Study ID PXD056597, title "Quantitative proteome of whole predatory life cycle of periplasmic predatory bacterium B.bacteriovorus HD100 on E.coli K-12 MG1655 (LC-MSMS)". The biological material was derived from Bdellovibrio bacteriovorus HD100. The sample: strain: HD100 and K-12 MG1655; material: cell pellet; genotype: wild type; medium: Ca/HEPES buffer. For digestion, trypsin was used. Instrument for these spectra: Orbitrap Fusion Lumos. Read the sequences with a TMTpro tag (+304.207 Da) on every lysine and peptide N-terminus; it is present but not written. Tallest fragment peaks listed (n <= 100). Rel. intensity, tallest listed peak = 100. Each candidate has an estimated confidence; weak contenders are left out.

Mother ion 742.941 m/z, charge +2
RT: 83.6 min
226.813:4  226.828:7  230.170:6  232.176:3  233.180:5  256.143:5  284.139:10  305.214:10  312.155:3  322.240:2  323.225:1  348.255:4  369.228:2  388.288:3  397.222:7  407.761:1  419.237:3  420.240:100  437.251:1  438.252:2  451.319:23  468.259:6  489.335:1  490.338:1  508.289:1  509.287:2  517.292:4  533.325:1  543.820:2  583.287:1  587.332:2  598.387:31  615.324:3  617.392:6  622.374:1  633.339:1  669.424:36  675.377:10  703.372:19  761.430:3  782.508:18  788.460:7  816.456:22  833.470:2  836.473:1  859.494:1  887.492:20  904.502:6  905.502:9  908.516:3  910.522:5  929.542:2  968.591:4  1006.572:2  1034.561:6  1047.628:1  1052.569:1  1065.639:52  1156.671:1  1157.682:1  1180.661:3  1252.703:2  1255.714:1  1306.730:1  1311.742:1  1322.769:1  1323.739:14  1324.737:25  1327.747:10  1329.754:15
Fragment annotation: 451.319: y1 +K, 598.387: y2 +F, 669.424: y3 +A, 782.508: y4 +L, 968.591: y5 +W, 1065.639: y6 +P, 533.325: y6^2+, 420.240: b1 +D, 517.292: b2 +P, 703.372: b3 +W, 816.456: b4 +L, 887.492: b5 +A, 1034.561: b6 +F, 675.377: a3, 788.460: a4, 859.494: a5, 1006.572: a6, 256.143: internal PW-CO, 284.139: internal PW, 397.222: internal PWL, 468.259: internal PWLA, 615.324: internal PWLAF, 305.214: intact tag
Hits: {"DPWLAFK": "almost certain"}
PTMs: only the fixed ones
Share of listed intensity explained: 69%
Bonds covered: 6 of 6
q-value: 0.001
Source protein: Peptidase C39-like domain-containing protein (Bd1053, Q6MP16)
Protein positions: 107-113
Species: Bdellovibrio bacteriovorus
Measured neutral mass: 1483.867 Da
Stretches of unproven order: none